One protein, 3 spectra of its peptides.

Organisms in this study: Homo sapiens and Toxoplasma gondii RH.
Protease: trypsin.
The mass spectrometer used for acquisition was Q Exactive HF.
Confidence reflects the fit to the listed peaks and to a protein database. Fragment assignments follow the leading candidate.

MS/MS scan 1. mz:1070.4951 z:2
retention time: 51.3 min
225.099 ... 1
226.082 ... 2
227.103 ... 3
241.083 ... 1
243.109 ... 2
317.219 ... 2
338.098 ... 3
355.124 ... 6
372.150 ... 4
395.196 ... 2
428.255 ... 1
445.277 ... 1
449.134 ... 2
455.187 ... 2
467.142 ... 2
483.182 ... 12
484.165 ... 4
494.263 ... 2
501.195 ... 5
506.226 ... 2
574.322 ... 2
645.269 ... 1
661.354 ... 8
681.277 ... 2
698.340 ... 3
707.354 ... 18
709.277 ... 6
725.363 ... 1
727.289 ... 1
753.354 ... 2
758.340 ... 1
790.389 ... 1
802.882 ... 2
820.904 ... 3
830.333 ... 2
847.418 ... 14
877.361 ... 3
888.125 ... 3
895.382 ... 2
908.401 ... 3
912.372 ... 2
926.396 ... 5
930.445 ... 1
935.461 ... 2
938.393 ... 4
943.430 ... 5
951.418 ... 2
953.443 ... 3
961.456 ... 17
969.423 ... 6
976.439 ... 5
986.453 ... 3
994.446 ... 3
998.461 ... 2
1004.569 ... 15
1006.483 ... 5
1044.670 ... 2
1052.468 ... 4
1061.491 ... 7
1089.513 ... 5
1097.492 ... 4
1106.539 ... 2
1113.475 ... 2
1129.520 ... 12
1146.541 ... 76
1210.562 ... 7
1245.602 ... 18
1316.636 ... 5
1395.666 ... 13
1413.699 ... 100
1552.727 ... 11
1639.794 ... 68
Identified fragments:
ion	m/z
b2-H2O	225.099
b2-NH3	226.082
EP internal	227.103
b2	243.109
y3	317.219
b3-NH3	355.124
b3	372.150
PEPA internal	395.196
y4-NH3	428.255
y4	445.277
b4-H2O	483.182
b4-NH3	484.165
PEPAV internal	494.263
b4	501.195
y5	574.322
y6	661.354
y14-H2O^2	698.340
y14^2	707.354
b6-H2O	709.277
b6	727.289
y7	790.389
y8	847.418
b8-H2O	877.361
b8	895.382
y9	961.456
b9-H2O	976.439
b9	994.446
precursor-H2O^2	1061.491
y10	1089.513
y11-NH3	1129.520
y11	1146.541
y12	1245.602
y13	1316.636
y14	1413.699
y16	1639.794
Putative peptide: QNEEPEPAVGQNGESEQLGK
Estimated probability: 0.99
Runners-up: none

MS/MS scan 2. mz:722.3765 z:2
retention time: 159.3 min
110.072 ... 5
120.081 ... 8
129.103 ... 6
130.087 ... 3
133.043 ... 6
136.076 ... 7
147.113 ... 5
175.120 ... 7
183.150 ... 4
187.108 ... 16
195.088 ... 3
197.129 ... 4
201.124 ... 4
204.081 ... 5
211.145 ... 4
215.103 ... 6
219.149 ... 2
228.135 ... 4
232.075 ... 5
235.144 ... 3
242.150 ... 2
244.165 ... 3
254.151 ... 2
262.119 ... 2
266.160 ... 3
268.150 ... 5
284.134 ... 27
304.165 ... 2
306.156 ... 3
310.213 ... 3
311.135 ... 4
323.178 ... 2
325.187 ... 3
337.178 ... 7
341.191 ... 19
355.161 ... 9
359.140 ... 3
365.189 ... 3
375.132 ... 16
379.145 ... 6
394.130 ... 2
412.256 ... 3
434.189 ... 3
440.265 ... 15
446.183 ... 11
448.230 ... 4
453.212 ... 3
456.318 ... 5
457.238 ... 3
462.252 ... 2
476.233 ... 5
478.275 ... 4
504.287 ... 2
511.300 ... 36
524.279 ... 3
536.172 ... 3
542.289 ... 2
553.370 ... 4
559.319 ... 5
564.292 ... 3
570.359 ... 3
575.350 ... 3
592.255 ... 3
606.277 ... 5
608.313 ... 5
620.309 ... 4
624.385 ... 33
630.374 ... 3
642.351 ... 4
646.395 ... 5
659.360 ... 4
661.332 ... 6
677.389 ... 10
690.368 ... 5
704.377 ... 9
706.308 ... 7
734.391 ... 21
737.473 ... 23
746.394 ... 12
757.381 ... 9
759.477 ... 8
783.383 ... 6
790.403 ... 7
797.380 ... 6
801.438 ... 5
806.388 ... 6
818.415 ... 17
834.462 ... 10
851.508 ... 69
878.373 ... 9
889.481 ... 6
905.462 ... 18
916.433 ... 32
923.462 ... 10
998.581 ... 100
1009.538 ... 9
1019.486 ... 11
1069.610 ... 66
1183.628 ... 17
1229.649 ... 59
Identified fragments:
ion	m/z
imm(H)	110.072
imm(F)	120.081
y1-H2O	129.103
y1-NH3	130.087
imm(C(cam))	133.043
y1	147.113
a2	187.108
GH internal	195.088
C[Carbamidomethyl]A-CO internal	204.081
b2	215.103
NL internal	228.135
C[Carbamidomethyl]A internal	232.075
FN internal	262.119
y2-H2O	266.160
y3	341.191
b3	375.132
C[Carbamidomethyl]AF internal	379.145
NLLA internal	412.256
y4	440.265
y5	511.300
y6	624.385
y7	737.473
y8	851.508
b8-NH3	916.433
y9	998.581
y10	1069.610
y11	1229.649
Putative peptide: DVC[Carbamidomethyl]AFNLLAVGHK
Estimated probability: 0.99
Runners-up: none

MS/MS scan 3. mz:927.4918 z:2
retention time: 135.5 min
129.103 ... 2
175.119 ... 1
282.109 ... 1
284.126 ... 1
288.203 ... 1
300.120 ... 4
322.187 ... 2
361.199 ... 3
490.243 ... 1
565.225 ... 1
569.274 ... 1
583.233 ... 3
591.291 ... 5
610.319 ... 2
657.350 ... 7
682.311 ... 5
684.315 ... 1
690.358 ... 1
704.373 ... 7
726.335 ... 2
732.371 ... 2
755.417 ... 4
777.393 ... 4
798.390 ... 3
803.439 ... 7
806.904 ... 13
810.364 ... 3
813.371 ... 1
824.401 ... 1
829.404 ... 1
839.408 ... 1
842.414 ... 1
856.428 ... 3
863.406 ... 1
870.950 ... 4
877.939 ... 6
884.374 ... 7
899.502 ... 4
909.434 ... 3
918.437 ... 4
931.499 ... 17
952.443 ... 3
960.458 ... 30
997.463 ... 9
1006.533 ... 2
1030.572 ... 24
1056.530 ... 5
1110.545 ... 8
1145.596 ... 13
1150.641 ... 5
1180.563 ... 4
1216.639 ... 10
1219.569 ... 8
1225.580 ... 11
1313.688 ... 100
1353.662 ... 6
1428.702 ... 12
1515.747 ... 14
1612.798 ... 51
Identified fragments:
ion	m/z
y1	175.119
PSD-H2O internal	282.109
DPA internal	284.126
PSD internal	300.120
y2	361.199
y3	490.243
PSDPAD internal	583.233
y4	591.291
PADVQV internal	610.319
y11^2	657.350
y5	704.373
y14-NH3^2	798.390
y6	803.439
y14^2	806.904
y15^2	870.950
y7	931.499
y8	1030.572
y9	1145.596
y10	1216.639
y11	1313.688
y12	1428.702
y13	1515.747
y14	1612.798
Putative peptide: LKPSDPADVQVITEWR
Estimated probability: 0.99
Runners-up: none

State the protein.
Putative transmembrane protein (BN1205_014440, A0A0F7UMW9, Toxoplasma gondii).

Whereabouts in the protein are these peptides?
QNEEPEPAVGQNGESEQLGK (113-132), DVCAFNLLAVGHK (421-433), LKPSDPADVQVITEWR (434-449).

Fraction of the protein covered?
Covered: 49 of 538 residues = 9%.